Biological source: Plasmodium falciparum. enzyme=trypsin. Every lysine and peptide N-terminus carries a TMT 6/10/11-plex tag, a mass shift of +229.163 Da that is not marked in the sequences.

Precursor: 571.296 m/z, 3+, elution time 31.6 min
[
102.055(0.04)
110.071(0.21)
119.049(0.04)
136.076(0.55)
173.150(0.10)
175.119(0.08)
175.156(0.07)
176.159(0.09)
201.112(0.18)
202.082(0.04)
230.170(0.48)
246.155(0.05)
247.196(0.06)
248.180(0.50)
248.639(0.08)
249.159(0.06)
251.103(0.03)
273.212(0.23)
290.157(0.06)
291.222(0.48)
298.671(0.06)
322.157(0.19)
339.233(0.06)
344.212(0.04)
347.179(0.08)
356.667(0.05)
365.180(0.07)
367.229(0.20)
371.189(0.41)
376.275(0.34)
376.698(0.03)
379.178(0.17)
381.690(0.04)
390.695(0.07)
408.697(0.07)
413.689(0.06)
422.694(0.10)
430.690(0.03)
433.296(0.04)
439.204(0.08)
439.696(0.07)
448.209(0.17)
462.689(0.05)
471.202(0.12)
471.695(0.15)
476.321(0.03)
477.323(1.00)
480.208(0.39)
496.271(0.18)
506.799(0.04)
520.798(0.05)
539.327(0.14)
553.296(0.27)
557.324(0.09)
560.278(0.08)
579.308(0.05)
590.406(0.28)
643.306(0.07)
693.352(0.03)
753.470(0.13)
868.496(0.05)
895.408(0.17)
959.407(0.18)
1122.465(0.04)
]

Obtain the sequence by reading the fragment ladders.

Given a precursor m/z of 571.296 and a charge of 3+, the neutral mass equals 1710.866 Da.

In the y series, reading runs from the C-terminus and begins at water plus a proton (19.018):
y1 376.275: +357.257 = K(+229.16)
y2 477.323: +101.048 = T
y3 590.406: +113.083 = L/I
y4 753.470: +163.064 = Y
y5 868.496: +115.026 = D
MH+ exceeds the last y ion by 843.38, corresponding to residues not identified by this step

Reading from the N-terminal end, the b series starts at a proton (1.007):
b1 367.229: +366.222 = H with the terminal +229.16
b2 496.271: +129.042 = E
b3 643.306: +147.035 = M(+15.99)
b ion 959.407: +316.101 = residues not identified by this step
b ion 1122.465: +163.058 = Y
(MH+ - H2O) less the final b ion: 571.40 = residues not identified by this step

b 643.306 plus y 868.496 differs from the neutral mass plus two protons by 201.08 = maybe N + S; order not shown

Combined: HEM[+15.9949]<201.08>DYLTK. These steps give only the mass of each gap. Read L as L or I.

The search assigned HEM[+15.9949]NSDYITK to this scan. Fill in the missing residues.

201.08 Da is NS, whose residues add up to 201.075.
Calculated mass 1710.865 Da; observed 1710.866 Da.

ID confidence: 0.99
Identified fragments:
477.323 → y2+
136.076 → immonium Y
230.170 → tag ion
480.208 → b6++
376.275 → y1+
590.406 → y3+
110.071 → immonium H
367.229 → b1+
322.157 → b3++
496.271 → b2+
959.407 → b6+
379.178 → b4++
895.408 → b6-CH4SO+
471.695 → b6-NH3++
753.470 → y4+
471.202 → b6-H2O++
422.694 → b5++
248.639 → b2++
643.306 → b3+
413.689 → b5-H2O++
339.233 → a1+
868.496 → y5+
579.308 → b3-CH4SO+
102.055 → immonium E
202.082 → int NS
1122.465 → b7+
693.352 → b4-CH4SO+